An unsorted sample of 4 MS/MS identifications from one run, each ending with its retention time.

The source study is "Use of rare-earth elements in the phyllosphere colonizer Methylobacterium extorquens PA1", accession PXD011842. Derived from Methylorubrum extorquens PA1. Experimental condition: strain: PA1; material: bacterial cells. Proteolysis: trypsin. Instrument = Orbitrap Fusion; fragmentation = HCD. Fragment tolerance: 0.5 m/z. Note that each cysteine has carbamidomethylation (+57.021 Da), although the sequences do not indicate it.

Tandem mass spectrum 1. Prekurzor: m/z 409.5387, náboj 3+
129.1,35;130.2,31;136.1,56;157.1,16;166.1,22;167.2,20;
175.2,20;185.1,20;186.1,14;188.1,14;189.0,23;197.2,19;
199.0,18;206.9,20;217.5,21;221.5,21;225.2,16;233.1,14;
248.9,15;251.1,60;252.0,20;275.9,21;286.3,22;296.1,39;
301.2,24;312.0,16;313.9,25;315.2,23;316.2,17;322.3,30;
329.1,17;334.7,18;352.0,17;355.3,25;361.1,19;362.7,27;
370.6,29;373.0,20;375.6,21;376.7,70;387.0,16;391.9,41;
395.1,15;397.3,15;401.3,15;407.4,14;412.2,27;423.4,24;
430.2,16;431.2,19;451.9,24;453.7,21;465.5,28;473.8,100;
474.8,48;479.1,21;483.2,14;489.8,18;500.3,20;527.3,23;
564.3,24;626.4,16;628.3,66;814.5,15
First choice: VPSESVTDQHK, confident
Assignments: [(129.1, "y1-H2O"), (197.2, "b2"), (251.1, "b5^2+"), (376.7, "y10^3+"), (412.2, "y3"), (500.3, "b5"), (527.3, "y4"), (564.3, "y10^2+"), (628.3, "y5"), (814.5, "y7")]
RT (min): 11.2

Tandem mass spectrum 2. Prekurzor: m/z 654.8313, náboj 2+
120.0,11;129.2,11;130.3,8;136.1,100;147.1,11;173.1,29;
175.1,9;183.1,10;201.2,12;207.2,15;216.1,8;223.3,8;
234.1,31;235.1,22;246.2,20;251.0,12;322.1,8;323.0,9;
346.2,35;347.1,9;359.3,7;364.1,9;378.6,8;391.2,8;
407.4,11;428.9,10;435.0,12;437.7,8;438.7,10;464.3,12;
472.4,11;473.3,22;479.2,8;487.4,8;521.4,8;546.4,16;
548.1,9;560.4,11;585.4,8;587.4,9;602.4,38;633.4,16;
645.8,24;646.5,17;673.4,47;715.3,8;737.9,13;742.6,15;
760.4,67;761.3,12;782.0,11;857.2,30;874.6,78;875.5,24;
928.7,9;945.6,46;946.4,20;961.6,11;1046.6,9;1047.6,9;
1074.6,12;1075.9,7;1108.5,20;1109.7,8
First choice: LSYANSAENIAR, confident
Assignments: [(136.1, "imm. Y"), (173.1, "a2"), (175.1, "y1"), (183.1, "b2-H2O"), (201.2, "b2"), (246.2, "y2"), (346.2, "b3-H2O"), (359.3, "y3"), (364.1, "b3"), (407.4, "a4"), (473.3, "y4"), (521.4, "a5"), (585.4, "y5-NH3"), (602.4, "y5"), (645.8, "p-H2O^2+"), (673.4, "y6"), (760.4, "y7"), (761.3, "y7 isotope"), (874.6, "y8"), (875.5, "y8 isotope"), (945.6, "y9"), (946.4, "y9 isotope"), (1046.6, "b10-NH3"), (1108.5, "y10"), (1109.7, "y10 isotope")]
RT (min): 38.2

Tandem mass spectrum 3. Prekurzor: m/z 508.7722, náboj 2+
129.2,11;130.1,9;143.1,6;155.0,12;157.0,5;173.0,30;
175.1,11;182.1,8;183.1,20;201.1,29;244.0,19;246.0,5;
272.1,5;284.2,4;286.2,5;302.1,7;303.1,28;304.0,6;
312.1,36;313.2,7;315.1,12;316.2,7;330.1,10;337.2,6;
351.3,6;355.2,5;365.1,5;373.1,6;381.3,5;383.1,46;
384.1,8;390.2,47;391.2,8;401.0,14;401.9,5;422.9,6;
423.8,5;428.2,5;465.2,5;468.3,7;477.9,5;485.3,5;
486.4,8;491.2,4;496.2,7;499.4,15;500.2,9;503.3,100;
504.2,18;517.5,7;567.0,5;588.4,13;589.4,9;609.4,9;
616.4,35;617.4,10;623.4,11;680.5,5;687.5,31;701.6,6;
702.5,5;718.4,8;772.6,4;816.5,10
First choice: EAEAIISGAR, confident
Assignments: [(157.0, "y1-H2O"), (173.0, "a2"), (175.1, "y1"), (183.1, "b2-H2O"), (201.1, "b2"), (246.0, "y2"), (286.2, "y3-NH3"), (302.1, "a3"), (303.1, "y3"), (312.1, "b3-H2O"), (330.1, "b3"), (383.1, "b4-H2O"), (390.2, "y4"), (391.2, "y4 isotope"), (485.3, "y5-H2O"), (496.2, "b5-H2O"), (503.3, "y5"), (504.2, "y5 isotope"), (609.4, "b6-H2O"), (616.4, "y6"), (617.4, "y6 isotope"), (687.5, "y7"), (816.5, "y8")]
RT (min): 31.2

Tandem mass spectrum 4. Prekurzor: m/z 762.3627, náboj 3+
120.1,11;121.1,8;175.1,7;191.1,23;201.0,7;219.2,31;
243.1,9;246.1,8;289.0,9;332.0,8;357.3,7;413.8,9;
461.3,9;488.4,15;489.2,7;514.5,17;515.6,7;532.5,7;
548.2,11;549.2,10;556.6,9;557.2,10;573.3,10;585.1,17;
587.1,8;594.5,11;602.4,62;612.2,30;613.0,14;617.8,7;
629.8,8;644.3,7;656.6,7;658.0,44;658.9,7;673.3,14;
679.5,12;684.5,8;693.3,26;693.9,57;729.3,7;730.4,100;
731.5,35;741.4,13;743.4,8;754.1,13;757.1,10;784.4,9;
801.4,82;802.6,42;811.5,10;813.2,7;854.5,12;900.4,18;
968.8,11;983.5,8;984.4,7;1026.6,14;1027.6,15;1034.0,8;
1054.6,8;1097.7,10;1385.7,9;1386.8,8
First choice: AFIEALHDECQAVAGANGNAAR, confident
Assignments: [(120.1, "imm. F"), (175.1, "y1"), (191.1, "a2"), (201.0, "b2-H2O"), (219.2, "b2"), (246.1, "y2"), (461.3, "b4"), (488.4, "y5"), (532.5, "b5"), (602.4, "y6"), (658.0, "b11^2+"), (673.3, "y7"), (684.5, "b12-H2O^2+"), (693.3, "b12^2+"), (730.4, "y8"), (731.5, "y8 isotope"), (784.4, "y9-NH3"), (801.4, "y9"), (802.6, "y9 isotope"), (900.4, "y10"), (1026.6, "b9"), (1034.0, "y20^2+"), (1385.7, "b12"), (1386.8, "b12 isotope")]
RT (min): 55.8